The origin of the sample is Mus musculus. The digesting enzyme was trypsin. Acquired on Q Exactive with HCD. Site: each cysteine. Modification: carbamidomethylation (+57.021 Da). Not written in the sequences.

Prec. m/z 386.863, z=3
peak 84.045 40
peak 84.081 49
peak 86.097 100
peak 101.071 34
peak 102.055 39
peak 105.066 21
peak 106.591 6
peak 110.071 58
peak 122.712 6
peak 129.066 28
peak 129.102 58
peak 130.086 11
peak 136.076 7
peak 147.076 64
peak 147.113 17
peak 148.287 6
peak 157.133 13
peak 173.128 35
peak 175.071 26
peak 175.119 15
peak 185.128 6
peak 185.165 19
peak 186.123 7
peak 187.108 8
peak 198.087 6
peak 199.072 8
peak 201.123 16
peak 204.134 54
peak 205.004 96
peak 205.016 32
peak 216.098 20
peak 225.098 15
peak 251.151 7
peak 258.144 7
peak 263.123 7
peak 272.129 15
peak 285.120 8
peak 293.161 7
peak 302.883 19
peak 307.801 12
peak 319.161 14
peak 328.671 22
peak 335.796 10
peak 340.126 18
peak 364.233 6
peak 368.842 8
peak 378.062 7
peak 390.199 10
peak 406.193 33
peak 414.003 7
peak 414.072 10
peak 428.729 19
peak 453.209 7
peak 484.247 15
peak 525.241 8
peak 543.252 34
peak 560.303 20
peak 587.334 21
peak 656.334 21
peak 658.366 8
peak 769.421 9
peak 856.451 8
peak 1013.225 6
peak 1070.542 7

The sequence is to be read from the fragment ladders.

The precursor, m/z 386.863 with charge state 3+, has neutral mass 1157.567 Da.

Series: y; read from: C-terminus; start: water plus a proton (19.018):
y1 147.113: +128.095 = K
y2 204.134: +57.021 = G
y3 319.161: +115.027 = possibly D
y4 406.193: +87.032 = S
y5 543.252: +137.059 = H
y6 656.334: +113.082 = L/I
y7 769.421: +113.087 = L/I
y8 856.451: +87.030 = S
Taking the last y ion from MH+ leaves 302.12 = a stretch that the mass alone does not identify

What the steps support is [302.12]SLLHS[115.027]GK; they leave the rest open. Read L as L or I.

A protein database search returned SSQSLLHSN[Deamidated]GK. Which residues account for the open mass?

SSQ weighs 302.123, for the gap of 302.12.
N[Deamidated] weighs 115.027, for the gap of 115.027.
The peptide's calculated mass is 1157.568 Da.

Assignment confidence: almost certain
Annotated peaks:
84.045,imm Q-NH3
84.081,imm K-NH3
86.097,imm L/I
101.071,imm Q
110.071,imm H
129.102,y1-H2O
130.086,y1-NH3
147.076,a2
147.113,y1
173.128,internal SL-CO
175.071,b2
186.123,y2-H2O
187.108,y2-NH3
198.087,internal SQ-H2O
201.123,internal SL
204.134,y2
216.098,internal SQ
225.098,internal HS
251.151,internal LH
263.123,y5-H2O^2+
272.129,y5^2+
285.120,b3-H2O
319.161,y3
328.671,y6^2+
340.126,internal HSN[Deamidated]
364.233,internal LLH
406.193,y4
428.729,y8^2+
453.209,internal LHSN[Deamidated]
484.247,y9-NH3^2+
525.241,y5-H2O
543.252,y5
656.334,y6
769.421,y7
856.451,y8